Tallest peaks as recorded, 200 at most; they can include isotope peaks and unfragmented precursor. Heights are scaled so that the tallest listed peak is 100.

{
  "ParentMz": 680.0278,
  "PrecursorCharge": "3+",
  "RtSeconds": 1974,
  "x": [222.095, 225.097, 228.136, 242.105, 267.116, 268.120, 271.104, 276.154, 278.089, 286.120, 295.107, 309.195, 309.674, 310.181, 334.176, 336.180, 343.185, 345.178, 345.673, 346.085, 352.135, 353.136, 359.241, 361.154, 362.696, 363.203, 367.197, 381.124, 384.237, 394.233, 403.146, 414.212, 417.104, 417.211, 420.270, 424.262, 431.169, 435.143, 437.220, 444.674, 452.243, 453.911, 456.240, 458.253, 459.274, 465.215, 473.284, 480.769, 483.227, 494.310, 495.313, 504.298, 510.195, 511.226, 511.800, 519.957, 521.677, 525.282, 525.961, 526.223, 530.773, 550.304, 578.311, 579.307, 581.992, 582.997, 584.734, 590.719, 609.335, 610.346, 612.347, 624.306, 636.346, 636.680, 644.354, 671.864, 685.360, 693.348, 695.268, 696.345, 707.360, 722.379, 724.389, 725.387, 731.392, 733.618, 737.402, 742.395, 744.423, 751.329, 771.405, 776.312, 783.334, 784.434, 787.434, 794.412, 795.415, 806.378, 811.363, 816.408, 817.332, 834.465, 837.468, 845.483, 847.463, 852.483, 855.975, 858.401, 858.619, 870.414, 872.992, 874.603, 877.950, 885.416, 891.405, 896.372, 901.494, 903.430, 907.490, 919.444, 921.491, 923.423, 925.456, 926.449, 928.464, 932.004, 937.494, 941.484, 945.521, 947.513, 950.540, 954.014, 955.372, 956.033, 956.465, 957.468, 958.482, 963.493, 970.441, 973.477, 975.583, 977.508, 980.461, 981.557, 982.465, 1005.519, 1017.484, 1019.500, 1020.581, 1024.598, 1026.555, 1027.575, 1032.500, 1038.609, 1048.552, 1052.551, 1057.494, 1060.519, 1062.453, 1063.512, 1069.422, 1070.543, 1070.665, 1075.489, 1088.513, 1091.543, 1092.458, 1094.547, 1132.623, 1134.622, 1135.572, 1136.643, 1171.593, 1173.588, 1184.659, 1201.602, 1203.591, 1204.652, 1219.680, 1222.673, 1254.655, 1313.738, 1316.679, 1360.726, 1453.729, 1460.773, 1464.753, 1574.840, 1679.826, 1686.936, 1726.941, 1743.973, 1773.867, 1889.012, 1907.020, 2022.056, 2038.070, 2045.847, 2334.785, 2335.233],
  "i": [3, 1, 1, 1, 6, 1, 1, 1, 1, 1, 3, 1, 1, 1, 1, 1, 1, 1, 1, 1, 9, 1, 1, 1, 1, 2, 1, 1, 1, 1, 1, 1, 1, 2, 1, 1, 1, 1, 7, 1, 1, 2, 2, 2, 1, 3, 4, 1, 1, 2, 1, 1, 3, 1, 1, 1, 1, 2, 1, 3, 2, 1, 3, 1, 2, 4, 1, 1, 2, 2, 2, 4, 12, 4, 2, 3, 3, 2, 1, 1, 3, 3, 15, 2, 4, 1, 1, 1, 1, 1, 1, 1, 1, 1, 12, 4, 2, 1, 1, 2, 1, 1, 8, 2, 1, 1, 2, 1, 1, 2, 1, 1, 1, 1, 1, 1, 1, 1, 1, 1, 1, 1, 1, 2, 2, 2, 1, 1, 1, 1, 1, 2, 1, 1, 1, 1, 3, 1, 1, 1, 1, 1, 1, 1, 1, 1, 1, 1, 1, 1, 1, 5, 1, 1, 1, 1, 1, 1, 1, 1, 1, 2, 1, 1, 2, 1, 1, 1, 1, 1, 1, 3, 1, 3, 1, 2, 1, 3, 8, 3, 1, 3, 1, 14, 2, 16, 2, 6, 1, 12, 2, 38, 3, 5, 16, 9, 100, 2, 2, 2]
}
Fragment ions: 359.241 y3+, 473.284 y4+, 610.346 y5+, 724.389 y6+, 362.696 y6++, 837.468 y7+, 950.540 y8+, 1222.673 y11+, 1460.773 y13+, 787.434 y14++, 1686.936 y15+, 1743.973 y16+, 581.992 y16+++, 1907.020 y17+, 954.014 y17++, 636.346 y17+++, 295.107 b2+, 352.135 b3+, 465.215 b4+, 578.311 b5+, 816.408 b7+, 903.430 b8+, 1017.484 b9+, 1088.513 b10+, 1201.602 b11+, 1679.826 b15+, 707.360 y6-NH3+, 1204.652 y11-H2O+, 671.864 y12-NH3++, 722.379 y13-NH3++, 1726.941 y16-NH3+, 1889.012 y17-H2O+, 945.521 y17-NH3++, 885.416 b8-H2O+, 267.116 a2+, 437.220 a4+, 550.304 a5+, 1060.519 a10+, 2038.070 p+, 334.176 int(YGL), 268.120 a2+ isotope, 353.136 b3+ isotope, 636.680 y17+++ isotope, 725.387 y6+ isotope
Top hit: MYGLITHSNALINHNIAR
How sure: confident, 99%
Mods: none; Precursor error: +1.8 ppm; Matched intensity: 57%; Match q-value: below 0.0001; Neutral mass: 2037.062 Da

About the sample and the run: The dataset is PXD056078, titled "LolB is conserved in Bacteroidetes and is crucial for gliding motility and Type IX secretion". Sample organism: Flavobacterium johnsoniae. Digestion protease: trypsin. MS used: timsTOF Pro.